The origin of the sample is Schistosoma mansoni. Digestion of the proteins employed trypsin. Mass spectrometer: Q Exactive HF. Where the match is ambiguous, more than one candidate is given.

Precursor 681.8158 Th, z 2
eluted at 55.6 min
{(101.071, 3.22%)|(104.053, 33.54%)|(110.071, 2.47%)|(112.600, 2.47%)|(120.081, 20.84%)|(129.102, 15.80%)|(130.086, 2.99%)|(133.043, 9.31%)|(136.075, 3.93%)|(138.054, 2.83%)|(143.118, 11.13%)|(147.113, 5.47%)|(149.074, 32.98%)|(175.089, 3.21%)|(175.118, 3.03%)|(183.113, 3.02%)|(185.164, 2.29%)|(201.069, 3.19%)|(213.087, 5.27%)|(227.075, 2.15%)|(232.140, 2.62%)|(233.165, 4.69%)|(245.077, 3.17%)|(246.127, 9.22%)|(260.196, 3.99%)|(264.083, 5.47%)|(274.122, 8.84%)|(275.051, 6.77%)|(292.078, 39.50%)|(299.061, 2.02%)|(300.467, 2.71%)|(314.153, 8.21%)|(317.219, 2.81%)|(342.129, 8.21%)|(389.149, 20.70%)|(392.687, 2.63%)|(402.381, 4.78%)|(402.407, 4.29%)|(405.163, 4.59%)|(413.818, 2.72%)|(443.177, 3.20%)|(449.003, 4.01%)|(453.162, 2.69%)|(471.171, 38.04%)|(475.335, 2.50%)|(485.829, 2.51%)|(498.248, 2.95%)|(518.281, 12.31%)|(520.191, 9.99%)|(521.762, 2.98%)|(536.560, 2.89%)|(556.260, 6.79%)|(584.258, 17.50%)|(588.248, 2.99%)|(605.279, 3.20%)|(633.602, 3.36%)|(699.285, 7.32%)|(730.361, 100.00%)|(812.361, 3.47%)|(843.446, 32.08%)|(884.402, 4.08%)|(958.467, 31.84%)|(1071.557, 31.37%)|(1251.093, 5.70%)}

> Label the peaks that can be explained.
y1 at 147.113; y2 at 260.196; y4 at 518.281; y6 at 730.361; y7 at 843.446; y8 at 958.467; y9 at 1071.557; b2 at 292.078; b3 at 405.163; b4 at 520.191; y1-H2O at 129.102; y1-NH3 at 130.086; a2 at 264.083; internal-PD at 213.087; internal-DE at 245.077; internal-C[+57.0215]L-CO at 246.127; internal-C[+57.0215]L at 274.122; internal-PDE at 342.129; internal-C[+57.0215]LD at 389.149; internal-PDEE at 471.171; internal-PDEEI at 584.258; M immonium at 104.053; C(cam) immonium at 133.043

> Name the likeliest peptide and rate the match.
MC[+57.0215]LDIPDEEIK
Confidence: 99%

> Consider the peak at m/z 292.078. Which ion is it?
The peak at m/z 292.078 is assigned to b2, which represents the first 2 residues (MC), charge 1+.

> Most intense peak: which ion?
The peak at m/z 730.361 comes from y6, that is, the last 6 residues (PDEEIK), charge 1+.

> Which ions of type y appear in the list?
y1, y2, y4, y6, y7, y8 and y9.